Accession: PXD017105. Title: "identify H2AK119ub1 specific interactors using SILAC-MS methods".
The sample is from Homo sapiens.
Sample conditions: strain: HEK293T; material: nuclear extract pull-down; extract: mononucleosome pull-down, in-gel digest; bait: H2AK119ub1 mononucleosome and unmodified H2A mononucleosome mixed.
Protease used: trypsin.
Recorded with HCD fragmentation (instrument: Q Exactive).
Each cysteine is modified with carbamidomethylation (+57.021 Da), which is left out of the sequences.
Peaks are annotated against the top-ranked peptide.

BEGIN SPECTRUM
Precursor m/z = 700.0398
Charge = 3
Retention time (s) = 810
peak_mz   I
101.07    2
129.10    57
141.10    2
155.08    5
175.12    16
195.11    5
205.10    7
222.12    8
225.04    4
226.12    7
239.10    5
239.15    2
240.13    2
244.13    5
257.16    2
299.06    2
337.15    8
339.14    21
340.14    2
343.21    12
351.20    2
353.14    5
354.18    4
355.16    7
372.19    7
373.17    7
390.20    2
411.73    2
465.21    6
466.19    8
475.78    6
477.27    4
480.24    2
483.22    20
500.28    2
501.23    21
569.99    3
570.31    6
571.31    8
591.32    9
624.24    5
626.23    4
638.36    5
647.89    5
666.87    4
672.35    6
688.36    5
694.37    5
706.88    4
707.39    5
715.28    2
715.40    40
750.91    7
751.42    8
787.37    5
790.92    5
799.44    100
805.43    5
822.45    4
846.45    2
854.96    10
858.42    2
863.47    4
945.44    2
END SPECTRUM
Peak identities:
ion	m/z
y1 +R	175.12
y3 +PA	343.21
y7	822.45
y7++	411.73
y8++ +K	475.78
y11++ +PVE	638.36
y12++ +G	666.87
y13++ +P	715.40
y14++ +A	750.91
y15++ +P	799.44
y16++ +Q	863.47
b3 +EDK	373.17
b4 +Q	501.23
y6-H2O	707.39
y7-NH3	805.43
y13-NH3++	706.88
y15-NH3++	790.92
y16-NH3++	854.96
b3-H2O	355.16
b4-H2O	483.22
prec-NH3+++	694.37
int PG	155.08
int PP	195.11
int QP	226.12
int DK	244.13
int KQ	257.16
int PGPV	351.20
int PGPVE	480.24
imm. Q	101.07
y14++ iso1	751.42
Top candidate: EDKQPAPGPVEKPPREPAR
How sure: 0.99
Could also be: none
Elemental formula: C91H148N28O29
Share of listed intensity explained: 60%
Bonds covered: 10 of 18
From protein: Telomeric repeat-binding factor 2 (TERF2, Q15554)
Position in protein: 298-316
Taxon: Homo sapiens
Order taken from the database: E1-K3, P9-E11, P13-E16, P17-A18